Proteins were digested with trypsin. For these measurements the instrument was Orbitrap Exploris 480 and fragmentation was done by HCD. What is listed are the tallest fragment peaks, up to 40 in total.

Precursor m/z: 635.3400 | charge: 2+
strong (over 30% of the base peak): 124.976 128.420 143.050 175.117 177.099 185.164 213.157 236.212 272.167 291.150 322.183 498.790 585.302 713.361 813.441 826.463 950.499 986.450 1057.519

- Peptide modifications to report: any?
  Yep: carbamidomethylation on C4.

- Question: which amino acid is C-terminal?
  Arginine [R].

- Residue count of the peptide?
  Peptide length = 11 residues.

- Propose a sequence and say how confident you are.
  * VLAC(+57.02)LQQANPR - 0.99

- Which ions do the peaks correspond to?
  b7	813.441
b2	213.157
y9	1057.519
a2	185.164
y5	585.302
y6	713.361
y2	272.167
y1	175.117
y7	826.463

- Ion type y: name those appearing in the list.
  y1, y2, y5, y6, y7 and y9.